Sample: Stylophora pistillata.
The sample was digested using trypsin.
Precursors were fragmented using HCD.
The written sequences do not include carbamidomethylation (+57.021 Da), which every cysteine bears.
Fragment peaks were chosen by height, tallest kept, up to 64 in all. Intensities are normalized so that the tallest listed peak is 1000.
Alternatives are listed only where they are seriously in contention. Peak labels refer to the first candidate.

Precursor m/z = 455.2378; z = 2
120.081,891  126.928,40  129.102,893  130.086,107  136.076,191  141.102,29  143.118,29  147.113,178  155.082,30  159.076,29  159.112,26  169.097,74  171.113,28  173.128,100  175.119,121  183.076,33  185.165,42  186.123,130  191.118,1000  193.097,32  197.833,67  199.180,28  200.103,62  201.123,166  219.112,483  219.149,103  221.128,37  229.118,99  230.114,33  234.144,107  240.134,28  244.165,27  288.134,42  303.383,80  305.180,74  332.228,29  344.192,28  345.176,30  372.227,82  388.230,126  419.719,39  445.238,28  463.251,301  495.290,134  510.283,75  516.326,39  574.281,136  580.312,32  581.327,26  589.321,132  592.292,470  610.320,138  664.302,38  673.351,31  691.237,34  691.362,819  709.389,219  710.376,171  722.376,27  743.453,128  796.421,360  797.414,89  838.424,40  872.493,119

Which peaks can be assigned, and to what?
  120.081 imm(F)
  129.102 y1-H2O
  130.086 y1-NH3
  147.113 y1
  191.118 a2
  219.112 b2
  229.118 internal VE
  230.114 internal TQ
  234.144 y2
  288.134 y5-NH3++
  344.192 y3-H2O
  345.176 y3-NH3
  419.719 y7++
  445.238 y4-H2O
  463.251 y4
  574.281 y5-H2O
  592.292 y5
  673.351 y6-H2O
  691.362 y6
  838.424 y7

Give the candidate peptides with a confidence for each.
  AFVETQSK | 99%
Probably co-isolated: LSVDYGKK/2 at m/z 455.26, with b2 201.123, y3 332.228, y4 495.290, y5 610.320, y6 709.389, y7 796.421